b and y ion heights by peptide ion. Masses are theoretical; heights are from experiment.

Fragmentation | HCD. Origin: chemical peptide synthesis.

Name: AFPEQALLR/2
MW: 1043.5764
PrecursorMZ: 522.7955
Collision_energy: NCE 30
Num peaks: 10
175.119 30 y1
219.113 60 b2
288.203 20 y2
401.287 20 y3
413.743 999 y7^2
472.324 60 y4
487.277 30 y8^2
600.383 180 y5
729.425 120 y6
826.478 410 y7

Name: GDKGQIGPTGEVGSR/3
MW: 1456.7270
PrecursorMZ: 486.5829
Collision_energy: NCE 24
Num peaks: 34
173.056 20 b2
175.119 20 y1
209.624 50 y4^2
243.619 10 b5^2
262.151 30 y2
300.161 50 b6^2
301.151 20 b3
302.656 30 y6^2
319.172 500 y3
328.672 110 b7^2
353.180 20 y7^2
358.172 50 b4
377.198 40 b8^2
401.706 999 y8^2
418.241 440 y4
427.722 110 b9^2
430.217 470 y9^2
456.233 20 b10^2
486.231 599 b5
486.759 230 y10^2
520.754 70 b11^2
547.283 230 y5
570.288 60 b12^2
598.799 20 b13^2
599.315 529 b6
604.305 729 y6
643.347 60 y13^2
656.336 539 b7
705.353 380 y7
802.405 430 y8
854.437 60 b9
859.427 130 y9
911.458 30 b10
1040.501 60 b11

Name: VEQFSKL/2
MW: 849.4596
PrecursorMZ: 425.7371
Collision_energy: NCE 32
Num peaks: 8
132.102 238 y1
229.118 999 b2
260.197 833 y2
347.229 975 y3
357.177 166 b3
494.297 785 y4
622.356 547 y5
751.398 738 y6

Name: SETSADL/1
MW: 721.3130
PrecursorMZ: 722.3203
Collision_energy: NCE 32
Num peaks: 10
132.102 80 y1
217.082 999 b2
247.129 430 y2
318.130 410 b3
318.166 110 y3
405.162 70 b4
405.198 50 y4
476.199 70 b5
506.246 70 y5
591.226 120 b6

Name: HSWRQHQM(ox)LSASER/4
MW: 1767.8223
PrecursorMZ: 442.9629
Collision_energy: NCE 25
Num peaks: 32
175.119 110 y1
196.100 30 y3^2
225.098 40 b2
231.619 30 y4^2
275.135 30 y5^2
284.143 10 b4^2
304.162 50 y2
320.823 320 b7^3
369.835 909 b8^3
391.194 450 y3
401.524 20 y10^3
405.195 20 y7^2
407.530 240 b9^3
416.702 290 b6^2
436.540 410 b10^3
460.219 140 b11^3
462.231 859 y4
469.224 40 y8^2
480.731 280 b7^2
515.584 30 y12^3
532.244 20 b13^3
544.595 110 y13^3
549.263 999 y5
554.249 579 b8^2
601.783 10 y10^2
610.791 140 b9^2
654.307 50 b10^2
662.347 180 y6
689.825 20 b11^2
695.337 20 b5
809.382 20 y7
832.396 20 b6

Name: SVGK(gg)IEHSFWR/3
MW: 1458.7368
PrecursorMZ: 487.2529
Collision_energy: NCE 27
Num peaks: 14
175.119 40 y1
187.108 110 b2
361.198 10 y2
366.682 30 y5^2
431.204 20 y6^2
487.746 60 y7^2
508.267 30 y3
595.299 60 y4
608.815 130 y8^2
637.325 999 y9^2
686.860 30 y10^2
732.358 70 y5
861.400 70 y6
974.484 60 y7

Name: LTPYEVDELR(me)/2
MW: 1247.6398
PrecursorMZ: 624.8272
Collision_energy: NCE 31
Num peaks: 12
189.135 30 y1
215.139 100 b2
302.219 90 y2
431.261 80 y3
469.235 20 y7^2
517.761 999 y8^2
546.288 140 y4
568.285 50 y9^2
645.357 240 y5
774.399 509 y6
937.463 320 y7
1034.515 380 y8